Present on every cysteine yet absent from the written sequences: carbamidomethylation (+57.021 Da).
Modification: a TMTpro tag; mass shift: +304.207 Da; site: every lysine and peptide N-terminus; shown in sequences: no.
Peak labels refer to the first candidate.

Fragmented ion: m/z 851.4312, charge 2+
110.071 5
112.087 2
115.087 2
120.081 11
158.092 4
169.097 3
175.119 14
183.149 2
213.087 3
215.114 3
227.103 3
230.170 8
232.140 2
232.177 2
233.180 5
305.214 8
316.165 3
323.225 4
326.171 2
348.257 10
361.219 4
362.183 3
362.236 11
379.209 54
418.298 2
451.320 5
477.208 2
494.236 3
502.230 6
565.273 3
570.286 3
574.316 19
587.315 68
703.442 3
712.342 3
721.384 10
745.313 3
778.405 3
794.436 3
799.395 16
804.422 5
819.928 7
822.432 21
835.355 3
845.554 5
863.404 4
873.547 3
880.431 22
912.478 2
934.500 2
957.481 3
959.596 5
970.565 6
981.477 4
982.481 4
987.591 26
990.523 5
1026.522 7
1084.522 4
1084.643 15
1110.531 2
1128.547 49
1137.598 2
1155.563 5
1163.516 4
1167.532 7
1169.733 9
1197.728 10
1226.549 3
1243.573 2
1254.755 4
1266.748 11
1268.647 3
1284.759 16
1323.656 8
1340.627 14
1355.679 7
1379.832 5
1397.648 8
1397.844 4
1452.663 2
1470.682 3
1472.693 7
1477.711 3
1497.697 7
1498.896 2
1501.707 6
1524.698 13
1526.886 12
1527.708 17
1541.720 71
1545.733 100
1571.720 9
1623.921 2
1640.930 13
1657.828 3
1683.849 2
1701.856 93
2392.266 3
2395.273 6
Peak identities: y(1) +R at 175.12, y(2) +G at 232.14, y(3) +F at 379.21, y(4) +D at 494.24, y(5) +A at 565.27, y(6) +F at 712.34, y(8) +PA at 880.43, y(9) +T at 981.48, y(10) +F at 1128.55, y(11) +D at 1243.57, y(12) +P at 1340.63, b(1) +G at 362.24, b(3) +PD at 574.32, b(4) +F at 721.38, b(5) +T at 822.43, b(7) +PA at 990.52, b(8) +F at 1137.60, b(10) +AD at 1323.66, y(1)-NH3 at 158.09, y(2)-NH3 at 215.11, y(3)-NH3 at 362.18, y(4)-NH3 at 477.21, y(8)-NH3 at 863.40, y(10)-H2O at 1110.53, y(11)-NH3 at 1226.55, b(5)-H2O at 804.42, a(5) at 794.44, parent at 1701.86, internal PAF at 316.17, internal PAFAD at 502.23, imm. R-NH3 at 112.09, imm. F at 120.08, whole tag at 305.21, y(9) M+1 at 982.48
Hits: {"GPDFTPAFADFGR": 0.99}
Elemental formula: C73[13C]7H113N17[15N]2O22; Mass error: -0.3 ppm; Matched intensity: 39%; Cleavages seen: 11 of 12; Measured neutral mass: 1700.848 Da

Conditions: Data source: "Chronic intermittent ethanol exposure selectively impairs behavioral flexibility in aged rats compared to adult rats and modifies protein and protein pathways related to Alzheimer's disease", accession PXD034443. The sample analysed here came from Rattus norvegicus. Conditions of this sample: material: hippocampus; time: aged (70 weeks old at start); tmt mix: ethanol gavage and water gavage rats; fraction: 2. Peptides were generated by digestion with trypsin. Run on Q Exactive HF.